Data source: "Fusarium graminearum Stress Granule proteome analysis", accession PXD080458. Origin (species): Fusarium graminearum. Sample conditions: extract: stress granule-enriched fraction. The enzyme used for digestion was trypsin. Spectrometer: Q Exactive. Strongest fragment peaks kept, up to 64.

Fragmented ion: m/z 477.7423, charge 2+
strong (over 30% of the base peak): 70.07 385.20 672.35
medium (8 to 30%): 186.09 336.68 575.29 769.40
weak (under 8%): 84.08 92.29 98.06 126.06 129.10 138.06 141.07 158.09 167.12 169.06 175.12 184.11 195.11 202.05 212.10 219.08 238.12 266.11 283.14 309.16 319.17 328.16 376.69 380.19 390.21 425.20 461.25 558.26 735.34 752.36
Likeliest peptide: ANPPNAAGSR, very strong
Modified residues: none; Mass error: +2.3 ppm; Share of listed intensity explained: 93%; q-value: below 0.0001; Residues the ladder does not order: A1-N2, G8-S9
Identified fragments:
70.07 immonium P
158.09 a2
167.12 int(PP-CO)
169.06 b2-NH3
175.12 y1
184.11 int(NP-CO)
186.09 b2
195.11 int(PP)
212.10 int(NP)
266.11 b3-NH3
283.14 b3
309.16 int(NPP)
319.17 y3
328.16 y7-NH3(2+)
336.68 y7(2+)
376.69 y8-NH3(2+)
380.19 b4
385.20 y8(2+)
390.21 y4
461.25 y5
558.26 y6-NH3
575.29 y6
672.35 y7
769.40 y8